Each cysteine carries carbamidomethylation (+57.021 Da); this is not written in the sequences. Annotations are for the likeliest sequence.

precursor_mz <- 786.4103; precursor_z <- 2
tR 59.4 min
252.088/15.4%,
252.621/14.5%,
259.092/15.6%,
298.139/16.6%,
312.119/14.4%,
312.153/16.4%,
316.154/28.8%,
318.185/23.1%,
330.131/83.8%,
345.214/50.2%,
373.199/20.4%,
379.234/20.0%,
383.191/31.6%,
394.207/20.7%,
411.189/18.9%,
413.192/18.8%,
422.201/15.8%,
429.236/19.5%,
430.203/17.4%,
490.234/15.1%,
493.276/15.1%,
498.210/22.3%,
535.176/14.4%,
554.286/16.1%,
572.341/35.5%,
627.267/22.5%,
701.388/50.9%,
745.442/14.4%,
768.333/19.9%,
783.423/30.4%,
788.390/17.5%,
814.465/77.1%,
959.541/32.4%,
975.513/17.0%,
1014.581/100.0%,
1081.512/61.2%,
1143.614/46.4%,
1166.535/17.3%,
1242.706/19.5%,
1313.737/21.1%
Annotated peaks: 345.21 -> y3 | 572.34 -> y5 | 701.39 -> y6 | 814.47 -> y7 | 1014.58 -> y9 | 1143.61 -> y10 | 1242.71 -> y11 | 1313.74 -> y12 | 259.09 -> b2 | 330.13 -> b3 | 312.12 -> b3-H2O | 411.19 -> b4-H2O | 627.27 -> b6-H2O | 429.24 -> int VESI
Proposed peptide: EEAVESILENLPTK
P(correct): 0.99
Chemical formula: C68H114N16O26
Error: -1.9 ppm
Intensity explained: 51%
Cleavages seen: 8 of 13
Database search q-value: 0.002
Observed mass: 1570.806 Da
Termini: one end was not made by the enzyme

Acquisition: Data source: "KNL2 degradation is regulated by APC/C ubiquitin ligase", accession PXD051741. Sampled organism(s): Arabidopsis thaliana. The sample: extract: IgG bead affinity purification, in-gel tryptic digest. Digestion protease: trypsin. The measurements were made on maXis.